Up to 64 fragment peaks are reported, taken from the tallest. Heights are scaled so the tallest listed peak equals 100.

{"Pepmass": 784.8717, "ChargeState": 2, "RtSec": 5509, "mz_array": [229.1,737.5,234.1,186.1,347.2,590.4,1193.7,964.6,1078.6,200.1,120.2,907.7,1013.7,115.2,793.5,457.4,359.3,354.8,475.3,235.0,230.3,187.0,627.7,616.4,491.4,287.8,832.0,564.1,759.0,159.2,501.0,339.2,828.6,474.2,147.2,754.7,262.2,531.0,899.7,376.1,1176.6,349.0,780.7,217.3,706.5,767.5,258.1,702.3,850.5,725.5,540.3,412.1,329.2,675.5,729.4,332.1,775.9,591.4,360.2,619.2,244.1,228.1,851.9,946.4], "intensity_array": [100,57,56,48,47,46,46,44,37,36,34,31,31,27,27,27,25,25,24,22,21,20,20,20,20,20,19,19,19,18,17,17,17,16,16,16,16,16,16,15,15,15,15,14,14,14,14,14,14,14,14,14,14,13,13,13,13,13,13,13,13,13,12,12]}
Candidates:
1) [Carbamyl]-ANFDNGGLFDQLSK, probability 80%
Observed mass: 1567.729 Da
Peak annotations: b1+ = 115.2 | F immonium = 120.2 | y1+ = 147.2 | b2+ = 229.1 | y2+ = 234.1 | y3-H2O+ = 329.2 | y3+ = 347.2 | b3-NH3+ = 359.3 | b3+ = 376.1 | b4-NH3+ = 474.2 | y4+ = 475.3 | b4+ = 491.4 | y5+ = 590.4 | y5+ iso1 = 591.4 | b7-NH3+ = 702.3 | y6+ = 737.5 | precursor-H2O++ = 775.9 | y7+ = 850.5 | y8+ = 907.7 | y9+ = 964.6 | y10+ = 1078.6 | y11-NH3+ = 1176.6 | y11+ = 1193.7

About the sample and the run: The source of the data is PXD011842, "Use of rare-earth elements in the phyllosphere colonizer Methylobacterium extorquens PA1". Source species: Methylorubrum extorquens PA1. For digestion, trypsin was used. Fragment spectra were generated by HCD and measured on Orbitrap Fusion. The fragment scans are low resolution (about ±0.5 m/z).